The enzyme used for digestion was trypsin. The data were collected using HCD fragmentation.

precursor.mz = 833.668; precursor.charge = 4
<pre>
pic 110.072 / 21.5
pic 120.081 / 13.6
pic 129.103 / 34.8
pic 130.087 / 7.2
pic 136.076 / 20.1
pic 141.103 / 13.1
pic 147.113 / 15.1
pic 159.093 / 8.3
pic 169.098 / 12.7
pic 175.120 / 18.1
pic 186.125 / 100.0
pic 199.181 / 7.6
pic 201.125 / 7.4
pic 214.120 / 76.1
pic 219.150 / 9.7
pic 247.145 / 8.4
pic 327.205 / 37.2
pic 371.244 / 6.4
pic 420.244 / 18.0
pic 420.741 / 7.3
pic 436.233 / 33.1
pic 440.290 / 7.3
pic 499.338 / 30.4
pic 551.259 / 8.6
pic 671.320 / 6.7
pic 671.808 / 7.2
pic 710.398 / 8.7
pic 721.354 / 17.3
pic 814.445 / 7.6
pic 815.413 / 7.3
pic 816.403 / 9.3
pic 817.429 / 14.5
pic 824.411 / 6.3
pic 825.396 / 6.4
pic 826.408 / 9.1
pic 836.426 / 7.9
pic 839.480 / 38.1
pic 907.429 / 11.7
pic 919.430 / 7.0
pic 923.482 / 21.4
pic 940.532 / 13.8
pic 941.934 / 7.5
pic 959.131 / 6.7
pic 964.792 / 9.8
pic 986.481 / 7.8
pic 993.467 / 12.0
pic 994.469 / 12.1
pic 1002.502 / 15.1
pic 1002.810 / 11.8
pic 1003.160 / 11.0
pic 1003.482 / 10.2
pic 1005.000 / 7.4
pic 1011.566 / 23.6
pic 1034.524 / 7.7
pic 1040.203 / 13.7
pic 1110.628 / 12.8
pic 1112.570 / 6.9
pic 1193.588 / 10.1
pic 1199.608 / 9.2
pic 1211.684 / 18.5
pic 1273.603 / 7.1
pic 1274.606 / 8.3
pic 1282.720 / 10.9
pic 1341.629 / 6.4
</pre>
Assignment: NVIIWGNHSSSQYPDVN(deam)HATVATPAGDKPVR (95%)
Chemical formula: C146H223N43O47 | Theoretical neutral mass: 3330.6382 Da | Matched intensity: 62% | Backbone bonds with an ion: 18 of 30 | Measured neutral mass: 3330.643 Da | Residues the ladder does not order: N1-V2, W5-H8, S11-Q12, P14-D15, V16-N17, P24-D27, P29-V30
Fragment assignments: immonium H 110.072; immonium Y 136.076; internal PA-CO 141.103; immonium W 159.093; internal PA 169.098; y1 175.120; y3^2 186.125; internal TV 201.125; b2 214.120; b3 327.205; y3 371.244; y8^2 420.244; b4 440.290; y4 499.338; y14^2 710.398; y16^2 817.429; y8 839.480; y18^2 923.482; y9 940.532; y27^3 964.792; y28^3 1002.502; y19^2 1005.000; y10 1011.566; y29^3 1040.203; y11 1110.628; y21^2 1112.570; y23^2 1199.608; y12 1211.684; y13 1282.720